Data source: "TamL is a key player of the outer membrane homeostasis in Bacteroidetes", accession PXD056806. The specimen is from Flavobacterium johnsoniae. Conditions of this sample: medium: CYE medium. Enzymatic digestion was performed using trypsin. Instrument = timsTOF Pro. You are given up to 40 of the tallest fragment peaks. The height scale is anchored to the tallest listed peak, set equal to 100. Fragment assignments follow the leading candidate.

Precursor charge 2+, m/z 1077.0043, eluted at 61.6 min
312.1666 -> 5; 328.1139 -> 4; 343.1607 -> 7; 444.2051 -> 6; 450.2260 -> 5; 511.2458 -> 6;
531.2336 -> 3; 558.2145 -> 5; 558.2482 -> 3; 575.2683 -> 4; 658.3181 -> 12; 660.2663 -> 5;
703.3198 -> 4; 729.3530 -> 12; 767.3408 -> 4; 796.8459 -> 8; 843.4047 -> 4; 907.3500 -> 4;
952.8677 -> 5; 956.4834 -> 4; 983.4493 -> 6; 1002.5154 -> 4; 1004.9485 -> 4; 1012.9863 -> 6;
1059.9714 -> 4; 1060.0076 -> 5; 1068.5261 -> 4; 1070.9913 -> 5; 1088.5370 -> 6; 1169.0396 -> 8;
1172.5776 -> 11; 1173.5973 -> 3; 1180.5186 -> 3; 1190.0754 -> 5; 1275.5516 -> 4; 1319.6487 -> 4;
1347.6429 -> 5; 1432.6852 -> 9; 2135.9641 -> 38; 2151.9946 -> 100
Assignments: b3 343.1607, b4 444.2051, b5 558.2482, y5 658.3181, y6 729.3530, y7 843.4047, y8 956.4834, y12 1432.6852
Proposed sequence: ENVTNYNFSQLNANYAYK
Estimated probability: 0.90
Calculated monoisotopic mass: 2151.9861 Da
Explained intensity: 17%
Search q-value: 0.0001
From protein: Type IX secretion system membrane protein PorP/SprF (Fjoh_4749, A5FAM8)
Location: 90-107
Taxon: Flavobacterium johnsoniae
Order taken from the database: E1-V3, N7-Q10, N14-K18